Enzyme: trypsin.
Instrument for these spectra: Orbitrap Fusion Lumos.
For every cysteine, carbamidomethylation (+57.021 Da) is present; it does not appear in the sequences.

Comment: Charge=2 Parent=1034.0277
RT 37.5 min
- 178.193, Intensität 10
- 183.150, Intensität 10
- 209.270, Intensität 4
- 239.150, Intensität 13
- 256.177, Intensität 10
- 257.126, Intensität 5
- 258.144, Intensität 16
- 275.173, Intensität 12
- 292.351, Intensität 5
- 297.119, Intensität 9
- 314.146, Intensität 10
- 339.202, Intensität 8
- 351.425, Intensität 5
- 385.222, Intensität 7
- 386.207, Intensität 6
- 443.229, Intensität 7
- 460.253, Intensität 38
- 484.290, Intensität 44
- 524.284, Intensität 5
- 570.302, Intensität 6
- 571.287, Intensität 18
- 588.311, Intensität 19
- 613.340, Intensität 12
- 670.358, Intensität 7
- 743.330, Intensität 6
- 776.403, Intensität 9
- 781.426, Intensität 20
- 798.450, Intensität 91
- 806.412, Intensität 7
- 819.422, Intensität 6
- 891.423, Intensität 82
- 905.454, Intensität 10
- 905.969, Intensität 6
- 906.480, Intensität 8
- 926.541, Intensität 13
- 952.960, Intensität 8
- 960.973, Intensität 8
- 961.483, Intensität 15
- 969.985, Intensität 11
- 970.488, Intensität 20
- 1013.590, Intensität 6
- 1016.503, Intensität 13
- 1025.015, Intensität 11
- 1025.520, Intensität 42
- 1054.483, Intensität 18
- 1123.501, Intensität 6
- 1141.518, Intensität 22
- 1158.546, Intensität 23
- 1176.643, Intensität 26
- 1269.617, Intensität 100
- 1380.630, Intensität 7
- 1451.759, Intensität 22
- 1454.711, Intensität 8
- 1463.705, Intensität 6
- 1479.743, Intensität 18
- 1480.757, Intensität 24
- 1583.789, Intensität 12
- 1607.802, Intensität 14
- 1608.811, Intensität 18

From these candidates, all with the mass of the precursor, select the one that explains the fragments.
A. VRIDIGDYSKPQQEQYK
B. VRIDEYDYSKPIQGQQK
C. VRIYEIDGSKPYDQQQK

Answer: B
Looking at matched b and y ions, we get 4 for A, 20 for B and 3 for C.

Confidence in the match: 0.99
Peaks accounted for: [(239.150, "b2-NH3+"), (256.177, "b2+"), (257.126, "int QQ"), (258.144, "y2-NH3+"), (275.173, "y2+"), (314.146, "int QGQ"), (339.202, "int PIQ"), (385.222, "y3-H2O+"), (386.207, "y3-NH3+"), (443.229, "y4-NH3+"), (460.253, "y4+"), (484.290, "b4+"), (524.284, "int PIQGQ"), (571.287, "y5-NH3+"), (588.311, "y5+"), (613.340, "b5+"), (776.403, "b6+"), (781.426, "y7-NH3+"), (798.450, "y7+"), (891.423, "b7+"), (926.541, "y8+"), (960.973, "b16++"), (961.483, "b16++ isotope"), (1013.590, "y9+"), (1025.015, "prec-H2O++"), (1025.520, "prec-NH3++"), (1054.483, "b8+"), (1123.501, "b9-H2O+"), (1141.518, "b9+"), (1176.643, "y10+"), (1269.617, "b10+"), (1451.759, "a12+"), (1454.711, "y12+"), (1479.743, "b12+"), (1480.757, "b12+ isotope"), (1583.789, "y13+"), (1607.802, "b13+"), (1608.811, "b13+ isotope")]